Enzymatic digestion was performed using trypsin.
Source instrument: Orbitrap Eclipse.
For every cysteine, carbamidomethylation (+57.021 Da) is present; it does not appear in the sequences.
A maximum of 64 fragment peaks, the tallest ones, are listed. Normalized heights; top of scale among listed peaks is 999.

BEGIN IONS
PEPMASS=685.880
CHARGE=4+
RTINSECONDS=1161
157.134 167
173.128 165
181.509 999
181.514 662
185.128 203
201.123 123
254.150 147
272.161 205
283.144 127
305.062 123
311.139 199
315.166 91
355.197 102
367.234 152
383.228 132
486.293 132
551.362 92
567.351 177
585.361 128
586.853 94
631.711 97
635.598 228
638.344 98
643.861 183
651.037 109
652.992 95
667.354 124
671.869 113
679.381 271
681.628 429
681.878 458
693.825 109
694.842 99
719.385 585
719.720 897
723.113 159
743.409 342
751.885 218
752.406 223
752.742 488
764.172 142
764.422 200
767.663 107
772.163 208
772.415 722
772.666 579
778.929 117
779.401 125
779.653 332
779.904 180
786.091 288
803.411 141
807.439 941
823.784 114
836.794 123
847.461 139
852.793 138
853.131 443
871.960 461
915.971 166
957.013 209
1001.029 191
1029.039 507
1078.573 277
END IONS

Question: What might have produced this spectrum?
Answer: LASLTVVGSGLEGAQADTAIKRGEAVAR
Match confidence: 0.99
Also possible: n/a

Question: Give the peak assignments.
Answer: 643.861 y12^2; 679.381 y13^2; 743.409 y14^2; 778.929 y15^2; 807.439 y16^2; 871.960 y17^2; 957.013 y19^2; 638.344 y19^3; 667.354 y20^3; 1029.039 y21^2; 1078.573 y22^2; 719.385 y22^3; 752.406 y23^3; 786.091 y24^3; 823.784 y25^3; 852.793 y26^3; 185.128 b2; 272.161 b3; 486.293 b5; 585.361 b6; 254.150 b3-H2O; 367.234 b4-H2O; 567.351 b6-H2O; 157.134 a2; 681.628 precursor-NH3^4; 173.128 internal-SL-CO; 201.123 internal-SL; 315.166 internal-GSGL; 681.878 precursor-NH3^4 13C; 719.720 y22^3 13C; 752.742 y23^3 13C

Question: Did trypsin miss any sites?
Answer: The peptide has 2, after K21 and R22.

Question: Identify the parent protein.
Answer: Cytosol aminopeptidase domain-containing protein (CHLRE_01g007700v5, A0A2K3E592), residues 264 to 291.

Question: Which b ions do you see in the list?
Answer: b2, b3, b5 and b6.

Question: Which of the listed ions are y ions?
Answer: y12, y13, y14, y15, y16, y17, y19, y20, y21, y22, y23, y24, y25 and y26.